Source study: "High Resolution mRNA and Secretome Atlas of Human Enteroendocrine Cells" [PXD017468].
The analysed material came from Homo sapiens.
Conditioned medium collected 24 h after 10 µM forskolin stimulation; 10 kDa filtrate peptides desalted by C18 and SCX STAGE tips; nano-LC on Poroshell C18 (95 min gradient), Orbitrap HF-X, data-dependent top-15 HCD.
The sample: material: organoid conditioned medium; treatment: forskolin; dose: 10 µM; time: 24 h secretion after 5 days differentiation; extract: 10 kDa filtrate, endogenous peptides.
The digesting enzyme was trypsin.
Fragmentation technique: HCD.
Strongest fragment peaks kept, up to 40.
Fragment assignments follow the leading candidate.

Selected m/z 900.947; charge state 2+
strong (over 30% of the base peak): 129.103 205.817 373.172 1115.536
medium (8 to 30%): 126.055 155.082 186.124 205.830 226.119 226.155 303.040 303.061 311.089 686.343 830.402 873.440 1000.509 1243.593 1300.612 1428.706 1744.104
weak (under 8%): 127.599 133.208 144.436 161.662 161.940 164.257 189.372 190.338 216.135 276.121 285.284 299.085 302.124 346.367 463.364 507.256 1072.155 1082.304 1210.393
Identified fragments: 226.119 (internal PGA), 276.121 (y3), 373.172 (y4), 686.343 (y8), 830.402 (b8), 1000.509 (b10), 1115.536 (b11), 1243.593 (b13), 1300.612 (b14), 1428.706 (b15)
Putative peptide: GESRSEALAVDGAGKPGAE (strong, 90%)
Matched intensity: 35%
Backbone bonds with an ion: 7 of 18
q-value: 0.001
Taxon: Homo sapiens
Measured neutral mass: 1799.879 Da
Peptide ends: one end was not made by the enzyme
Order taken from the database: G1-L8, A9-V10, G12-A13, G17-E19